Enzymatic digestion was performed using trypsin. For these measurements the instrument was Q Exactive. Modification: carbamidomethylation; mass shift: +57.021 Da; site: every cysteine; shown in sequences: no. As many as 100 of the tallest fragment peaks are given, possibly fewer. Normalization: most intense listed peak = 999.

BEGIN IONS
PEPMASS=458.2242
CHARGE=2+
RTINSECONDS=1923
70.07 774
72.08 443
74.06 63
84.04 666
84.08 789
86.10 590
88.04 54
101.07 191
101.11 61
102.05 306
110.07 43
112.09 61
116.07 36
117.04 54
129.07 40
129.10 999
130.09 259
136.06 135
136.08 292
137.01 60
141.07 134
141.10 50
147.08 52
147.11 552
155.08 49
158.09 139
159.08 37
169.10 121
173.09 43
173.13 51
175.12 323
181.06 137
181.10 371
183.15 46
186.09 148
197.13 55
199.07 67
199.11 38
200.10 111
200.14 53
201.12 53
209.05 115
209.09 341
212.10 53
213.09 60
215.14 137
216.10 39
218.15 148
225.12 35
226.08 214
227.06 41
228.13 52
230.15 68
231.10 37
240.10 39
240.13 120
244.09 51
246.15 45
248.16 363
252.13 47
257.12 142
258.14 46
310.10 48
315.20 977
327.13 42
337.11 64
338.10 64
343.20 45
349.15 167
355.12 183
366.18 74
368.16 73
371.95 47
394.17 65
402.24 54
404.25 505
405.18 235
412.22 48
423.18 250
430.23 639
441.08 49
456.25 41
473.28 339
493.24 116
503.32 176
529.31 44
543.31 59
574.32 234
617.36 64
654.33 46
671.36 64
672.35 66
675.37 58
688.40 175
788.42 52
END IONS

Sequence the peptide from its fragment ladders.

The precursor, m/z 458.2242 with charge state 2+, has neutral mass 914.434 Da.

Reading from the C-terminal end, the y series starts at water plus a proton (19.018):
y1 147.11: +128.09 = K
y2 218.15: +71.04 = A
y3 315.20: +97.05 = P
y4 430.23: +115.03 = D
y5 543.31: +113.08 = L/I
y6 672.35: +129.04 = E
Difference between MH+ and the last y ion: 243.09 = a gap that fits D + Q, or E + N, or G + W (order open)

So far the sequence reads <gap 243.09>ELDPAK, with masses in place of the unread parts. Read L as L or I.

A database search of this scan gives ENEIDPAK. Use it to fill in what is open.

EN accounts for the 243.09 gap (calc. 243.086).
Total: 914.435 Da calculated, 914.434 Da from the precursor.

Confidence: firm, 99%
Annotated peaks:
129.10: y1-H2O
315.20: y3
84.08: imm K-NH3
70.07: imm P
84.04: imm E-H2O
430.23: y4
86.10: imm L/I
147.11: y1
102.05: a1
130.09: y1-NH3
226.08: b2-H2O
355.12: b3-H2O
218.15: y2
672.35: y6
101.11: imm K
543.31: y5
88.04: imm D
200.14: y2-H2O
201.12: y2-NH3
244.09: b2
412.22: y4-H2O
227.06: b2-NH3
216.10: a2
Another precursor seems to contribute: EPANVGVTK [z=2] - y2 248.16, y4 404.25, y5 503.32, y6 617.36, y7 688.40